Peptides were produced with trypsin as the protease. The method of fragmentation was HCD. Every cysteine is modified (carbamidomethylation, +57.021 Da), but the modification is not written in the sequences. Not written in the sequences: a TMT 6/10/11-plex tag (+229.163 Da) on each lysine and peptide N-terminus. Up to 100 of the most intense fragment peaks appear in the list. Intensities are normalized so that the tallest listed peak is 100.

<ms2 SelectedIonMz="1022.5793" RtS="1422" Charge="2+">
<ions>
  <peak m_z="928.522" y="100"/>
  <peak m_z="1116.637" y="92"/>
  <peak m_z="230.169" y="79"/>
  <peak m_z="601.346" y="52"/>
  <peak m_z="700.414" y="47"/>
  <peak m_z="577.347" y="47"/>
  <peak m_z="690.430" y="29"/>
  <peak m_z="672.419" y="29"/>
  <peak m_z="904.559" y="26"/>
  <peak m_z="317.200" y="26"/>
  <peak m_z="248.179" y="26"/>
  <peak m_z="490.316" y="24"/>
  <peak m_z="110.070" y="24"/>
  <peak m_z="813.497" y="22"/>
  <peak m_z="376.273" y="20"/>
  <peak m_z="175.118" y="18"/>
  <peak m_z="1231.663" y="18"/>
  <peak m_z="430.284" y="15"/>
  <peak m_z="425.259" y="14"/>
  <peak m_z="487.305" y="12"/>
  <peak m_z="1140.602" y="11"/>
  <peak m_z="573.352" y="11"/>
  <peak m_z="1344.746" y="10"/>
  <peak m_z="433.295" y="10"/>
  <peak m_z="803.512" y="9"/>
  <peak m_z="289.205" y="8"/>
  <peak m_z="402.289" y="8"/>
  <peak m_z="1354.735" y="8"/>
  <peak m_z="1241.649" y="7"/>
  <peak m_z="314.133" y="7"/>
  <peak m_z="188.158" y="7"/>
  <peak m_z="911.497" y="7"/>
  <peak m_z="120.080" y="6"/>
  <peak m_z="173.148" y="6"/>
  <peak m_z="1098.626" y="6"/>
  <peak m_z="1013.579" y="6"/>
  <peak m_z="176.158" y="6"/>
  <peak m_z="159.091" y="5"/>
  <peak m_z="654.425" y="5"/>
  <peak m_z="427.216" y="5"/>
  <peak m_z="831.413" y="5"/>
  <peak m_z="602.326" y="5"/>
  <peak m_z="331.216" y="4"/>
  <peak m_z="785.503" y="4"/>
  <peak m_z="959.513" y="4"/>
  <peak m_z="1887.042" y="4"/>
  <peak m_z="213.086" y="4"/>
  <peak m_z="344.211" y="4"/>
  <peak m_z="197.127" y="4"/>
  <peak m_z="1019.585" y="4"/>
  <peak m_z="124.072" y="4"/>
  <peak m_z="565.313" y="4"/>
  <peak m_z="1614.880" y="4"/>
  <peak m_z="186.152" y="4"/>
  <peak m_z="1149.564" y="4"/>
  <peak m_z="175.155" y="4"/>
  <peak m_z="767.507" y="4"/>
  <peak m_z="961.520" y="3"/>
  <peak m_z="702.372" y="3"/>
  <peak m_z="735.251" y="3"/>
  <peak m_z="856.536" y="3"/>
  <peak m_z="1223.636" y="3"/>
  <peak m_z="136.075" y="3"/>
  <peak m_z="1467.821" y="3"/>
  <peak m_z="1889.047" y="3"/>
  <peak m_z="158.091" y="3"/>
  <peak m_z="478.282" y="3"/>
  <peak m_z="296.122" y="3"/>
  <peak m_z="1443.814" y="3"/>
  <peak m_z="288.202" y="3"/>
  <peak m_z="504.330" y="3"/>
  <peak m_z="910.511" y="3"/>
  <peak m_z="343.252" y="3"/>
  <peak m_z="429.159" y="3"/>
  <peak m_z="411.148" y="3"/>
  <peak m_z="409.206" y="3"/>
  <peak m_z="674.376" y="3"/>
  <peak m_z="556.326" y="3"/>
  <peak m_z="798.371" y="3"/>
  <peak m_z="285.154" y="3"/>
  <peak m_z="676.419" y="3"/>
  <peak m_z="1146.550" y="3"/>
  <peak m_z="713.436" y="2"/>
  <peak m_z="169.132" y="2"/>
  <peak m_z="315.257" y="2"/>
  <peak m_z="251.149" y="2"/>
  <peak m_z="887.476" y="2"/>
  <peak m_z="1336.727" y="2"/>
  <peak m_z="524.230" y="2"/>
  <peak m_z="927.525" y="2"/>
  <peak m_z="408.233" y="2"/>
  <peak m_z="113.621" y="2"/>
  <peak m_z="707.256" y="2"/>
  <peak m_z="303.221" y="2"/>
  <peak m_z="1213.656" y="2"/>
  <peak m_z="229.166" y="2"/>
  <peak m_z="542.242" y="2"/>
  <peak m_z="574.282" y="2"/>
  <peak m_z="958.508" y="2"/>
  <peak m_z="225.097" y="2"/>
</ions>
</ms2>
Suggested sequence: SLGNVIDPDTIISGGK - 99%
PTMs: only the fixed ones
Calculated mass: 2043.1618 Da
Error: -8.7 ppm
Matched intensity: 75%
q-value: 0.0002
Precursor neutral mass: 2043.144 Da
Residues whose order the peaks leave open: none
Marked peaks: y1 (376.273), y2 (433.295), y3 (490.316), y4 (577.347), y5 (690.430), y6 (803.512), y7 (904.559), y8 (1019.585), y9 (1116.637), y10 (1231.663), y11 (1344.746), y12 (1443.814), y14 (1614.880), b1 (317.200), b2 (430.284), b3 (487.305), b4 (601.346), b5 (700.414), b6 (813.497), b7 (928.522), b9 (1140.602), b10 (1241.649), b11 (1354.735), b12 (1467.821), y5-H2O (672.419), y6-H2O (785.503), y9-H2O (1098.626), y10-H2O (1213.656), b7-H2O (910.511), b7-NH3 (911.497), b10-H2O (1223.636), b11-H2O (1336.727), a1 (289.205), a2 (402.289), a4 (573.352), p-H2O^2 (1013.579), internal DP (213.086), internal LGN (285.154), internal PDT-H2O (296.122), internal PDT (314.133), internal PDTI (427.216), internal DPDT (429.159), tag ion (230.169)